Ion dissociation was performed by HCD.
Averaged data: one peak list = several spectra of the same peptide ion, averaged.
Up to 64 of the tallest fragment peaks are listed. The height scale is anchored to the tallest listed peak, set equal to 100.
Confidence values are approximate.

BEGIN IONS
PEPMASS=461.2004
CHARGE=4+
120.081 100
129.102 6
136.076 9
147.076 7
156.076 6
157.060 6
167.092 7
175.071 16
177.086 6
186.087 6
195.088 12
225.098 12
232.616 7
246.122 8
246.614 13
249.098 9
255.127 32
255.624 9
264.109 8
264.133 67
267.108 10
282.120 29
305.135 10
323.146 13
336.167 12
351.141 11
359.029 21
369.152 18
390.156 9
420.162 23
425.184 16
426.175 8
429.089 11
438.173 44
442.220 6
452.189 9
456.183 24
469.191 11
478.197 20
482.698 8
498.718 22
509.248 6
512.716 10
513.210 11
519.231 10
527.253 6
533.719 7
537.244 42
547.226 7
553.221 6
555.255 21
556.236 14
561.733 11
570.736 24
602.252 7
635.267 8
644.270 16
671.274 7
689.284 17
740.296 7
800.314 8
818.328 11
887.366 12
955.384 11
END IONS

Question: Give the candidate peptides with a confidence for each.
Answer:
#1 SGHSSVFGQHESGSGHSSA [0.99]

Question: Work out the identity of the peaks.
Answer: 120.081 (imm(F)) | 147.076 (int(SS-CO)) | 157.060 (int(SS-H2O)) | 167.092 (int(GH-CO)) | 175.071 (int(SS)) | 177.086 (y2) | 186.087 (int(GQ)) | 195.088 (int(GH)) | 225.098 (int(HS)) | 249.098 (int(HE-H2O)) | 267.108 (int(HE)) | 282.120 (b3) | 323.146 (int(GQH)) | 351.141 (b4-H2O) | 369.152 (b4) | 425.184 (y17⁴⁺) | 438.173 (b5-H2O) | 452.189 (int(GQHE)) | 456.183 (b5) | 469.191 (y10-H2O²⁺) | 478.197 (y10²⁺) | 527.253 (a6) | 537.244 (b6-H2O) | 555.255 (b6) | 561.733 (y12-H2O²⁺) | 570.736 (y12²⁺) | 602.252 (y7) | 635.267 (y13-H2O²⁺) | 644.270 (y13²⁺) | 671.274 (y8-H2O) | 689.284 (y8) | 800.314 (y9-H2O) | 818.328 (y9) | 955.384 (y10)